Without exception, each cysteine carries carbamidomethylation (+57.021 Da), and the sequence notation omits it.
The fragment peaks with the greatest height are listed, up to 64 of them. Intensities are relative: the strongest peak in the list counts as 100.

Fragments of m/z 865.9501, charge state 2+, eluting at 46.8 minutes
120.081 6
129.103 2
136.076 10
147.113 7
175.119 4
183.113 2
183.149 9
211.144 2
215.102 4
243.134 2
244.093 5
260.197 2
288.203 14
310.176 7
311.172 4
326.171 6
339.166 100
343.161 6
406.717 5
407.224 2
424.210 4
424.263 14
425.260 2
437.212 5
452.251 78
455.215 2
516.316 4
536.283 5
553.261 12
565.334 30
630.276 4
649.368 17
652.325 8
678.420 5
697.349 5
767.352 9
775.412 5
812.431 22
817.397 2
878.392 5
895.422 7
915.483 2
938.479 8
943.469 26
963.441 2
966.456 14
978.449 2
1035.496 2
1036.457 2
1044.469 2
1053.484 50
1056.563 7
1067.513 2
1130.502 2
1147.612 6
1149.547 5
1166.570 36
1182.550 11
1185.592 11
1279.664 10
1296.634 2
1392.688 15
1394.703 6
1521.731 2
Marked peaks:
y1: 147.113
y2: 310.176
y4: 553.261
y5: 652.325
y6: 767.352
y7: 895.422
y8: 966.456
y9: 1053.484
y10: 1166.570
y11: 1279.664
b3: 339.166
b4: 452.251
b5: 565.334
b6: 678.420
y1-H2O: 129.103
y7-NH3: 878.392
y9-NH3: 1036.457
y10-NH3: 1149.547
a2: 183.113
a3: 311.172
DV internal: 215.102
QD internal: 244.093
QDV internal: 343.161
Imm-Y: 136.076
Proposed peptide: (pyro)-QVQLLISAQDVENYK, confident
Modifications: cyclisation to pyroglutamate on the N-terminus
Molecular formula: C77H123N19O26
Calculated monoisotopic mass: 1729.8887 Da
Bonds covered: 11 of 14
Protein's organism: Homo sapiens
Order not shown by the fragments: Q1-Q3, E12-N13

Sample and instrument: The sample originates from Homo sapiens. Sample conditions: run type: fraction series; strain: MHCC97H; material: cells; health: hepatocellular carcinoma; method: Q Exactive, data-dependent LC-MS/MS; fraction: fraction 8. Which fragmentation method? HCD.